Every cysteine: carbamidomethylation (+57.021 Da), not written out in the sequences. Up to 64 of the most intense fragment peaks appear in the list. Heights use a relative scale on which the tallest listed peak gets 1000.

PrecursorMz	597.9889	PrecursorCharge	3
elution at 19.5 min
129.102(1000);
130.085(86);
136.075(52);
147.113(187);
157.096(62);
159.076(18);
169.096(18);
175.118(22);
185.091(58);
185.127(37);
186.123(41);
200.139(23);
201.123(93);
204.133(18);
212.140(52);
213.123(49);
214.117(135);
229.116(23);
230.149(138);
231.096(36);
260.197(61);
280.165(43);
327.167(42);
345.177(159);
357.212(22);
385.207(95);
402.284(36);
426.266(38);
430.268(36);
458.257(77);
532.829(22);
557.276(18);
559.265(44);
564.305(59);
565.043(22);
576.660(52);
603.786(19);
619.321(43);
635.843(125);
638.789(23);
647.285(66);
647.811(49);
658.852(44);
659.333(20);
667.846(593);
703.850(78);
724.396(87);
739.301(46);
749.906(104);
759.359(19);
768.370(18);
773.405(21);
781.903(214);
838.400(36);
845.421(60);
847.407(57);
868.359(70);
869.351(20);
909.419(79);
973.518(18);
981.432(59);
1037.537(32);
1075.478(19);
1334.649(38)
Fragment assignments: y1 +K at 147.113, y2 +I at 260.197, y8 at 909.419, y9 +K at 1037.537, y11(2+) +SL at 619.321, y12(2+) +P at 667.846, y13(2+) +I at 724.396, y14(2+) +D at 781.903, y15(3+) +K at 564.305, b2 +TK at 230.149, b3 +D at 345.177, b4 +I at 458.257, y1-18 at 129.102, y1-17 at 130.085, y12-18(2+) at 658.852, y12-17(2+) at 659.333, y14-64(2+) at 749.906, y14-17(2+) at 773.405, b2-18 at 212.140, b2-17 at 213.123, b3-18 at 327.167, internal KDI at 357.212, internal PSLK at 426.266
Best candidate: TKDIPSLKDM[Oxidation]TNTAIK (secure)
Modified residues: oxidation on M10 | Chemical formula: C76H134N20O27S | Precursor error: +0.0 ppm | Share of listed intensity explained: 64% | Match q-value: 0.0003 | Source protein: Alkaline phosphatase 3 (phoB, P19405) | Protein's organism: Bacillus subtilis | Precursor neutral mass: 1790.945 Da | Order taken from the database: S6-L7, D9-A14

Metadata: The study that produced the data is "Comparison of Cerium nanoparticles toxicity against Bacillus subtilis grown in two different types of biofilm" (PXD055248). Species sampled: Bacillus subtilis. Conditions of this sample: strain: NCIB3610. For digestion, trypsin was used. The mass spectrometer was Q Exactive.